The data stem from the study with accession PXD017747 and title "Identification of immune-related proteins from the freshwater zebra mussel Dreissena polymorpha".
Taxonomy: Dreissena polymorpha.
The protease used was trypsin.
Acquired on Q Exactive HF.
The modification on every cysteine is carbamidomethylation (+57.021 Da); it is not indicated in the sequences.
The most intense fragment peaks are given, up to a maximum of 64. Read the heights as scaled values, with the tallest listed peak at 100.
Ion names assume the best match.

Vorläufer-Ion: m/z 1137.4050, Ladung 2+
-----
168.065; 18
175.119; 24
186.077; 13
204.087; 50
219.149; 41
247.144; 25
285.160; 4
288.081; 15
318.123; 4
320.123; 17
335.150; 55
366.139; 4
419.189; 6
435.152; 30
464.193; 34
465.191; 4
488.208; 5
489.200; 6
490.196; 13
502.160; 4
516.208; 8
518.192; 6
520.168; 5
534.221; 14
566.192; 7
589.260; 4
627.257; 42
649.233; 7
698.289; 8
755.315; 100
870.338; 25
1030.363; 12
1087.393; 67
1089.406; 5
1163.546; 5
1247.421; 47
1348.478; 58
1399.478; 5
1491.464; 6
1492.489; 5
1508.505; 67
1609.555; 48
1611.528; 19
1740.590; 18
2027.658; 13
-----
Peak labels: {"y1+ +R": 175.119, "y2+ +C": 335.150, "y3+ +E": 464.193, "y4+ +Y": 627.257, "y5+ +A": 698.289, "y6+ +G": 755.315, "y7+ +D": 870.338, "y8+ +C": 1030.363, "y9+ +G": 1087.393, "y10+ +C": 1247.421, "y11+ +T": 1348.478, "y12+ +C": 1508.505, "y13+ +T": 1609.555, "y14+ +M": 1740.590, "y17+ +GDD": 2027.658, "b2+ +VF": 247.144, "b4+ +GD": 419.189, "b5+ +D": 534.221, "y2-NH3+": 318.123, "y12-NH3+": 1491.464, "b5-H2O+": 516.208, "a2+": 219.149, "int GDD": 288.081, "int FGD": 320.123, "int FGDD": 435.152}
Call: VFGDDMTCTCGCDGAYECR
ID confidence: almost certain, 99%
Modifications: only the fixed ones; Molecular formula: C88H132N26O35S5; Precursor error: +0.1 ppm; Taxon: Dreissena polymorpha; Measured neutral mass: 2272.795 Da; Order taken from the database: V1-F2, G3-D4